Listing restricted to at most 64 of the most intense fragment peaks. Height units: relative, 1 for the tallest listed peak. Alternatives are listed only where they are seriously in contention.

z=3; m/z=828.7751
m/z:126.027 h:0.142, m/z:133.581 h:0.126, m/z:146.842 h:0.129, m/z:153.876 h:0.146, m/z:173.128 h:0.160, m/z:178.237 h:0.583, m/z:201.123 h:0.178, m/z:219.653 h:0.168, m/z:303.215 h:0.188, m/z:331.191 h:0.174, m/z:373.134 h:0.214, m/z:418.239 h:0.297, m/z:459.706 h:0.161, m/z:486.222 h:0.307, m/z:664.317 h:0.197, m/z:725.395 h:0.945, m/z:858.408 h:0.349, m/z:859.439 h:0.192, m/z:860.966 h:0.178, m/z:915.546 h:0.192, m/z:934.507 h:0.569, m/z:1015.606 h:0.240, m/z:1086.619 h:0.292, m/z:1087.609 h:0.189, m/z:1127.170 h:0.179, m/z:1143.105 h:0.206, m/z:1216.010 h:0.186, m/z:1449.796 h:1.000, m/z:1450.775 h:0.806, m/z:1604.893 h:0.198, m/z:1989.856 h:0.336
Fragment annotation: {"173.128": "a2", "201.123": "b2", "303.215": "y2", "418.239": "y3", "486.222": "b5-H2O", "725.395": "y14 2+", "860.966": "y17 2+", "934.507": "y18 2+", "1015.606": "y10", "1086.619": "y11", "1449.796": "y14"}
Candidate: ISSDTIFVTAPHEATGGIIGVN(deam)RK
Certainty: 90%
Mods: deamidation on N22 | Mass error: +0.6 ppm | Backbone bonds with an ion: 8 of 23 | Precursor neutral mass: 2483.303 Da | Order taken from the database: I1-S2, S3-I6, V8-A10, P11-E13, T15-V21, R23-K24

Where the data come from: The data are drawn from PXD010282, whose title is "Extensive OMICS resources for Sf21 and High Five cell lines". The study's record names Spodoptera frugiperda and Trichoplusia ni. Sample conditions: strain: High Five; material: cells; extract: tryptic peptides, high pH reversed-phase prefractionated; method: MaxQuant Andromeda peak list, HCD FTMS. The digesting enzyme was trypsin. The peak lists were processed by MaxQuant, which moves fragments of known charge to their 1+ m/z.